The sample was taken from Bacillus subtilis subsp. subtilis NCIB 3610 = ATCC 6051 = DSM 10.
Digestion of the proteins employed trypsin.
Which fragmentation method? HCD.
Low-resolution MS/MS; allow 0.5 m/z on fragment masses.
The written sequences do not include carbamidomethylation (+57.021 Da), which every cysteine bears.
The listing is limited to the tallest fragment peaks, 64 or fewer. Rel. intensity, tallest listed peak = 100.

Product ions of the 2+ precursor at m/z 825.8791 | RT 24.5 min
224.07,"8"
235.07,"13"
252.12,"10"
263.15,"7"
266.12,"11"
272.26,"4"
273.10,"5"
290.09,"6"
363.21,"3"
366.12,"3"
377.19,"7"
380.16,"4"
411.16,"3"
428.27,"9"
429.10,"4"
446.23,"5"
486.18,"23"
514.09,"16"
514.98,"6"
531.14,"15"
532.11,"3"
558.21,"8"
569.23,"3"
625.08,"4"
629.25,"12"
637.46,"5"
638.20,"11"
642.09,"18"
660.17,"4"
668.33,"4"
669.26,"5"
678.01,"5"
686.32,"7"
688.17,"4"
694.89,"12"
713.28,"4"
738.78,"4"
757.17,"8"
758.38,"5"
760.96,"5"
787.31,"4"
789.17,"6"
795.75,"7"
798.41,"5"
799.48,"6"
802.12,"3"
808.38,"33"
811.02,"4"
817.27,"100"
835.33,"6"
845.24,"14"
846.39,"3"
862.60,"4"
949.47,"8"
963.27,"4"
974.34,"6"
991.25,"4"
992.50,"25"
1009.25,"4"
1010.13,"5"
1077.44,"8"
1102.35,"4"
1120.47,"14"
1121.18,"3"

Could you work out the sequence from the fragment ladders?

Precursor record: m/z 825.8791 | charge 2+ | neutral mass 1649.744 Da.

Here is the y series, read from the C-terminus and starting from water plus a proton (19.018):
y2 290.09: +271.07 = a gap that may be D + R (this step gives no order)
y3 446.23: +156.14 = R
y5 688.17: +241.94 = a gap that may be E + L/I, or K/Q + N (this step gives no order)
How far from the last y ion to MH+? 962.58 = an open gap

Here is the b series, read from the N-terminus and starting from a proton (1.007):
b2 263.15: +262.14 = a gap that may be D + F, or D + M(+15.99), or M + M, or V + Y (this step gives no order)
b3 377.19: +114.04 = N
b4 514.09: +136.90 = H
b5 642.09: +128.00 = K/Q
b6 789.17: +147.08 = F
b8 963.27: +174.10 = tentatively S + S

Together the steps give [262.14]NH(K/Q)F[174.10][241.94]R[271.07], with each open stretch written as its mass.

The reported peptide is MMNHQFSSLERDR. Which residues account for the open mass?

MM accounts for the 262.14 gap (calc. 262.081).
SS accounts for the 174.10 gap (calc. 174.064).
LE accounts for the 241.94 gap (calc. 242.127).
DR accounts for the 271.07 gap (calc. 271.128).
Its calculated mass is 1649.740 Da, and the precursor gives 1649.744.

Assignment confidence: 99%
Fragment annotation: 235.07 a_2, 263.15 b_2, 273.10 y_2-17, 290.09 y_2, 377.19 b_3, 428.27 y_3-18, 446.23 y_3, 486.18 a_4, 514.09 b_4, 514.98 b_4 isotope, 558.21 y_4-17, 625.08 b_5-17, 638.20 y_10^2, 642.09 b_5, 688.17 y_5, 694.89 y_11^2, 789.17 b_6, 817.27 precursor-18^2, 963.27 b_8, 992.50 y_8-17, 1120.47 y_9-17